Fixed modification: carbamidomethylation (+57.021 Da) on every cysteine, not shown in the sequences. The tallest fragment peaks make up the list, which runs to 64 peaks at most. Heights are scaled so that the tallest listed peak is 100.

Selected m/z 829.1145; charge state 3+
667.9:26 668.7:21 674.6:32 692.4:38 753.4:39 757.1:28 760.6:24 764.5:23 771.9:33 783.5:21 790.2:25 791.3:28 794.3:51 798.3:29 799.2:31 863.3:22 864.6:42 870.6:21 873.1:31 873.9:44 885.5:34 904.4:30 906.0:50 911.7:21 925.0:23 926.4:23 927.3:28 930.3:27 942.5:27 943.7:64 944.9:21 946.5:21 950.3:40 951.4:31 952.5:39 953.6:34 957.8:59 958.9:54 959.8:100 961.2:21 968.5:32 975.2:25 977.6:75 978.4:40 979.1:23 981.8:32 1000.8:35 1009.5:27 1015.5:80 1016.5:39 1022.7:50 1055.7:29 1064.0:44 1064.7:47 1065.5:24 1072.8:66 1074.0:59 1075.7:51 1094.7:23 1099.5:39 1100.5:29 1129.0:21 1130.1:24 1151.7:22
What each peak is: y12^2 = 667.9; y16^2 = 885.5; y18^2 +IF = 1015.5; y19^2 +N = 1072.8; y20^2 +L = 1129.0; b9 = 1094.7; b10 +G = 1151.7; b16^2 = 873.1
Interpretation: DLLNIFKLHGPPSPTNKYLFNG
Estimated confidence: good, 90%
Monoisotopic mass: 2484.3165 Da | Explained intensity: 13% | Bonds covered: 7 of 21 | Protein match: Serine/threonine-protein phosphatase T (ppt1, O43049) | Location: 224-245 | Order not fixed by the main ion series: D1-L2, I5-F6, K7-H9, P11-N16, K17-G22

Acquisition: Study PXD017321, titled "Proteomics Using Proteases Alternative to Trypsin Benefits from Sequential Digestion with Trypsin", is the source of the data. Derived from Schizosaccharomyces pombe OY26. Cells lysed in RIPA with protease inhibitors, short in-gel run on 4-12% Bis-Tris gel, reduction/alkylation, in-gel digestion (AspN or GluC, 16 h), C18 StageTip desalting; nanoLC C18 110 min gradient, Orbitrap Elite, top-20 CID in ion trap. Recorded for this sample: strain: oy26; material: whole cell lysate; extract: in-gel digest with AspN. Protease used: Asp-N. Recorded with CID fragmentation (instrument: LTQ Orbitrap Elite). Fragment m/z values are accurate only to about 0.5.